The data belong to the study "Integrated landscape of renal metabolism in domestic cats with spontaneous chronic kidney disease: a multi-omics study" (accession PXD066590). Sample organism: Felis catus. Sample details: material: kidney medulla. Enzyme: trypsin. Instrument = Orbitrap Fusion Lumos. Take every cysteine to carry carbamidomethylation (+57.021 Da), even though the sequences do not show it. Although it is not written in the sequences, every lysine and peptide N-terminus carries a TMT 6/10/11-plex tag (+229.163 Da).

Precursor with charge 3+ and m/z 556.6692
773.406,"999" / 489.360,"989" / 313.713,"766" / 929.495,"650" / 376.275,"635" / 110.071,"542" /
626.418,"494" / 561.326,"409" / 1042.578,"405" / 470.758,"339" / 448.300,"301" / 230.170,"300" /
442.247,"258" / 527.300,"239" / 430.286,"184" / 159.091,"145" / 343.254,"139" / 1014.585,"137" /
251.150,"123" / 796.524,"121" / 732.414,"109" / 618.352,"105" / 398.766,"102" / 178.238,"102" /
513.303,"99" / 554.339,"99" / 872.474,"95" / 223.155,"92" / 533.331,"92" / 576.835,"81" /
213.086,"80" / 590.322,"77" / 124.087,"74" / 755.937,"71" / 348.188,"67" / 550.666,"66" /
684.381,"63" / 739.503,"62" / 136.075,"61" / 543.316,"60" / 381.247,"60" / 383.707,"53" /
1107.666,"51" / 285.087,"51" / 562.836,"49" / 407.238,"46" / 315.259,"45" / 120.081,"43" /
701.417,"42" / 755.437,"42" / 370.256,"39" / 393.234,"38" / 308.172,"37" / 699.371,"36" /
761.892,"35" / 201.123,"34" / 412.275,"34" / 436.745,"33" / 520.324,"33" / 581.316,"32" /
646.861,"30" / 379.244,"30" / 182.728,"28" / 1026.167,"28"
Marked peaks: 773.406 [b5+] | 489.360 [y2+] | 313.713 [y3++] | 929.495 [b7+] | 376.275 [y1+] | 110.071 [imm. H] | 626.418 [y3+] | 561.326 [b3+] | 1042.578 [b8+] | 448.300 [y6++] | 230.170 [tag ion] | 430.286 [b2+] | 343.254 [b1+] | 1014.585 [a8+] | 251.150 [int LH] | 796.524 [y5+] | 398.766 [y5++] | 554.339 [y8++] | 872.474 [b6+] | 223.155 [int LH-CO] | 533.331 [a3+] | 213.086 [int PD] | 590.322 [b9++] | 550.666 [prec-H2O+++] | 739.503 [y4+] | 543.316 [b3-H2O+] | 1107.666 [y8+] | 407.238 [int VGLH] | 315.259 [a1+] | 370.256 [y4++] | 308.172 [int GLH] | 412.275 [b2-H2O+] | 581.316 [b9-H2O++] | 646.861 [b10++]
Candidates:
1. ISMPDVGLHLK - 99%
Mass error: +0.7 ppm
Share of listed intensity explained: 77%
Bonds covered: 9 of 10
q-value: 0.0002
Order not fixed by the main ion series: P4-D5